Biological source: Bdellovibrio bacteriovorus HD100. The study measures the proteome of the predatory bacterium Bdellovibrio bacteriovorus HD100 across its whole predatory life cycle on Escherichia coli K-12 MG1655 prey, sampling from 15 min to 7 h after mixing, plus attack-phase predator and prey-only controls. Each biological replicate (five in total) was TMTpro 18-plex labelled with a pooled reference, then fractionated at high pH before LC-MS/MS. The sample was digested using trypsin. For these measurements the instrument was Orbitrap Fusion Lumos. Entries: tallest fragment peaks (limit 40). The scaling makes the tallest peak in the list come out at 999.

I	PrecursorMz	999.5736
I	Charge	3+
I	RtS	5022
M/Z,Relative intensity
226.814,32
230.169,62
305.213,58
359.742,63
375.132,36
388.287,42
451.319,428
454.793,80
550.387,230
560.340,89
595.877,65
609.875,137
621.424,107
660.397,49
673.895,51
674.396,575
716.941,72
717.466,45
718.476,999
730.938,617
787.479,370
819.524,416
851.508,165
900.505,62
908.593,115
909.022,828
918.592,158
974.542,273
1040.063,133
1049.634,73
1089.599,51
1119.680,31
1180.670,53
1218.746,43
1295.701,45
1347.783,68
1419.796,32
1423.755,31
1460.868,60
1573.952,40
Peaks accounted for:
451.319 → y1 +K(tmtpro)
550.387 → y2 +V
621.424 → y3 +A
718.476 → y4 +P
359.742 → y4²⁺
819.524 → y5 +T
918.592 → y6 +V
1049.634 → y7 +M
1180.670 → y8 +M
1295.701 → y9 +D
1423.755 → y10 +Q
454.793 → b3²⁺ +(tmtpro)-GNK(tmtpro)
1119.680 → b5 +PN
560.340 → b5²⁺
1218.746 → b6 +V
609.875 → b6²⁺
1347.783 → b7 +E
674.396 → b7²⁺
1460.868 → b8 +L
730.938 → b8²⁺
1573.952 → b9 +I
787.479 → b9²⁺
851.508 → b10²⁺ +Q
909.022 → b11²⁺ +D
974.542 → b12²⁺ +M
1040.063 → b13²⁺ +M
1089.599 → b14²⁺ +V
900.505 → b11-NH3²⁺
375.132 → internal-QDM
305.213 → cleaved tag
Peptide: (tmtpro)-GNK(tmtpro)PNVELIQDMMVTPAVK(tmtpro)
Probability: 0.99
Mods: a TMTpro tag on the N-terminus, a TMTpro tag on K3 and a TMTpro tag on K19
Calculated mass: 2995.7020 Da
Error: -1.0 ppm
Intensity explained: 92%
Source protein: Cytochrome c domain-containing protein (Bd1611, Q6MML6)
Organism: Bdellovibrio bacteriovorus